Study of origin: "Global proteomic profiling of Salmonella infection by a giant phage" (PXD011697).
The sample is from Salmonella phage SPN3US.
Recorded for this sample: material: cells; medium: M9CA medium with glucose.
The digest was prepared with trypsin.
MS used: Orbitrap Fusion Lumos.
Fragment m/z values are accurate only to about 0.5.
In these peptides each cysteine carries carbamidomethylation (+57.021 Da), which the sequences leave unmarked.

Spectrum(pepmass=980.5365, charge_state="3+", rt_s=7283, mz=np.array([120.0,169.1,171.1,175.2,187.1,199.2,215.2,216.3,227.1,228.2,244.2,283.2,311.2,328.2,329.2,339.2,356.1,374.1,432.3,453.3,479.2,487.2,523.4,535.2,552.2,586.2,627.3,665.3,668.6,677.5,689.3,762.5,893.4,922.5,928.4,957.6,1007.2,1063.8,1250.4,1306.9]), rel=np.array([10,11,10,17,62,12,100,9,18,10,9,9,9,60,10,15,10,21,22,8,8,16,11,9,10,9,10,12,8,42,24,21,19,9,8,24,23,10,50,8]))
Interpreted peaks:
mz,ion
175.2,y1+ +R
432.3,y3+ +TR
689.3,y6+ +AAD
677.5,y12++
762.5,y14++ +GI
893.4,y16++ +NF
957.6,y17++ +E
1007.2,y18++ +V
1063.8,y19++ +L
1250.4,y22++ +PEF
1306.9,y23++ +L
215.2,b2+ +TL
328.2,b3+ +I
187.1,a2+
120.0,immonium F
Best candidate: TLILPEFLVENFGIPPELIDAADTRR, 90%
Elemental formula: C135H215N33O40
Theoretical neutral mass: 2938.5804 Da
Mass error: +2.5 ppm
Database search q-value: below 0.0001
Protein match: Uncharacterized protein (SPN3US_0018, G5DEB1)
Organism: Salmonella phage
Neutral mass: 2938.588 Da